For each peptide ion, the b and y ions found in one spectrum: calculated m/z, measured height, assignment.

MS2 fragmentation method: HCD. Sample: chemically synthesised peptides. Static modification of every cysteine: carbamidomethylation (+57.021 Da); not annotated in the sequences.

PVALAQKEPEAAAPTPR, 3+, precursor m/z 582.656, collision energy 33
175.119 4 y1, 197.128 53 b2, 235.640 13 y4²⁺, 268.166 49 b3, 271.158 1 y5²⁺, 272.172 8 y2, 373.219 3 y3, 381.250 14 b4
419.245 7 b8²⁺, 452.287 10 b5, 455.243 22 y9²⁺, 467.771 2 b9²⁺, 470.272 61 y4, 532.293 3 b10²⁺, 541.309 28 y5, 567.811 6 b11²⁺
580.345 9 b6, 583.812 9 y11²⁺, 603.330 5 b12²⁺, 612.346 32 y6, 638.848 6 b13²⁺, 647.841 5 y12²⁺, 683.383 51 y7, 708.440 4 b7
739.902 16 y14²⁺, 775.420 51 y15²⁺, 812.426 11 y8, 824.954 14 y16²⁺, 837.483 10 b8, 909.479 100 y9, 1038.521 26 y10, 1063.578 2 b10
1166.616 10 y11, 1294.675 2 y12, 1365.712 2 y13

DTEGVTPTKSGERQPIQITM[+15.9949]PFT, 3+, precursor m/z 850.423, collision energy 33
120.066 16 y1, 217.082 26 b2, 267.134 34 y2, 346.124 7 b3, 364.187 100 y3, 403.146 53 b4, 502.214 26 b5, 511.222 10 y4
603.262 28 b6, 743.860 7 b14²⁺, 848.929 39 b16²⁺, 912.958 54 b17²⁺, 969.500 16 b18²⁺, 1020.024 20 b19²⁺, 1093.542 20 b20²⁺, 1937.993 6 b18

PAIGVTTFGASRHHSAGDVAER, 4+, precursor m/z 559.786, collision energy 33
169.097 100 b2, 175.119 49 y1, 282.181 12 b3, 339.203 11 b4, 438.271 7 b5, 471.225 19 y9²⁺, 474.267 23 y4, 507.264 10 b15³⁺
532.926 13 y15³⁺, 539.755 9 y10²⁺, 566.608 7 y16³⁺, 588.292 12 b18³⁺, 600.291 25 y17³⁺, 617.805 8 y11²⁺, 640.366 9 b7, 646.315 32 y6
648.346 16 b13²⁺, 652.321 35 y19³⁺, 661.321 16 y12²⁺, 690.016 31 y20³⁺, 713.695 14 y21³⁺, 717.353 23 y7, 725.351 60 y14²⁺, 798.885 24 y15²⁺
804.385 18 y8, 849.409 17 y16²⁺, 899.933 24 y17²⁺, 977.978 14 y19²⁺

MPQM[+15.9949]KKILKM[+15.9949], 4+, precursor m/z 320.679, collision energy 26
166.053 9 y1, 260.662 1 y4²⁺, 294.148 7 y2, 324.709 2 y5²⁺, 351.205 1 y8³⁺, 372.221 4 b9³⁺, 383.556 100 y9³⁺, 388.757 2 y6²⁺
407.232 8 y3, 462.274 2 y7²⁺, 520.316 7 y4, 526.304 5 y8²⁺, 648.411 1 y5, 776.506 1 y6

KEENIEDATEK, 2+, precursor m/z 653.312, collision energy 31
147.113 90 y1, 258.145 55 b2, 276.155 35 y2, 448.240 86 y4, 563.267 54 y5, 692.310 59 y6, 743.357 39 b6, 805.394 33 y7
858.384 38 b7, 919.437 38 y8, 1030.469 49 b9, 1048.479 75 y9, 1159.511 40 b10, 1177.522 100 y10

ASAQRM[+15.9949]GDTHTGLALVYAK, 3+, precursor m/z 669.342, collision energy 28
147.113 36 y1, 159.076 2 b2, 218.150 37 y2, 381.213 39 y3, 467.706 2 b9²⁺, 480.282 9 y4, 536.235 42 b10²⁺, 536.811 20 y10²⁺
586.759 46 b11²⁺, 587.335 86 y11²⁺, 593.366 9 y5, 615.270 21 b12²⁺, 664.403 17 y6, 671.812 28 b13²⁺, 707.331 65 b14²⁺, 763.873 80 b15²⁺
777.487 11 y7, 813.407 85 b16²⁺, 833.357 100 b8, 834.508 56 y8, 894.939 33 b17²⁺, 924.475 4 y17²⁺, 930.457 16 b18²⁺, 934.405 26 b9
935.556 79 y9, 1072.615 3 y10

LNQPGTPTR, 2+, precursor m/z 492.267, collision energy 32
175.119 3 y1, 228.134 19 b2, 266.148 1 y5²⁺, 276.167 1 y2, 314.674 5 y6²⁺, 356.193 12 b3, 373.219 19 y3, 378.704 1 y7²⁺
435.725 1 y8²⁺, 453.246 1 b4, 474.267 2 y4, 510.267 1 b5, 531.289 9 y5, 611.315 3 b6, 628.341 100 y6, 756.400 12 y7
870.443 3 y8

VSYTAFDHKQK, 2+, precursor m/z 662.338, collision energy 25
147.113 21 y1, 187.108 21 b2, 275.171 22 y2, 350.171 7 b3, 403.266 19 y3, 437.233 6 y7²⁺, 451.219 17 b4, 487.756 22 y8²⁺
522.256 11 b5, 540.325 55 y4, 569.288 100 y9²⁺, 589.285 21 b10²⁺, 612.804 91 y10²⁺, 655.352 28 y5, 784.351 20 b7, 802.421 61 y6
873.458 55 y7, 921.410 9 b8, 974.505 68 y8, 1049.505 24 b9, 1137.569 29 y9, 1177.564 21 b10, 1224.601 9 y10

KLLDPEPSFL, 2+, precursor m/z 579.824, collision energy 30
132.102 58 y1, 242.186 3 b2, 279.170 89 y2, 284.179 1 b5²⁺, 348.700 3 b6²⁺, 355.270 21 b3, 366.202 4 y3, 397.226 4 b7²⁺
440.742 7 b8²⁺, 463.255 74 y4, 470.297 56 b4, 514.277 8 b9²⁺, 567.350 4 b5, 592.298 1 y5, 689.350 15 y6, 696.393 100 b6
793.445 3 b7, 804.377 7 y7, 880.477 96 b8, 917.461 1 y8, 1027.546 63 b9

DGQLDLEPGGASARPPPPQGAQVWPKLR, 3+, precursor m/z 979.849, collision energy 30
173.056 3 b2, 175.119 4 y1, 288.203 1 y2, 301.114 19 b3, 414.198 5 b4, 499.301 1 y8²⁺, 513.351 3 y4, 529.225 6 b5
640.367 1 y11²⁺, 642.309 4 b6, 688.893 2 y12²⁺, 699.430 2 y5, 737.420 2 y13²⁺, 771.352 3 b7, 785.946 4 y14²⁺, 798.498 1 y6
863.997 2 y15²⁺, 899.515 2 y16²⁺, 926.557 1 y7, 943.031 2 y17²⁺, 978.550 1 y18²⁺, 997.594 1 y8, 1007.061 3 y19²⁺, 1035.571 4 y20²⁺
1054.616 2 y9, 1084.098 100 y21²⁺, 1148.619 15 y22²⁺, 1205.161 9 y23²⁺, 1262.675 10 y24²⁺, 1279.727 2 y11, 1319.217 3 y25²⁺, 1367.655 1 b14
1376.780 1 y12, 1473.833 1 y13, 1570.885 5 y14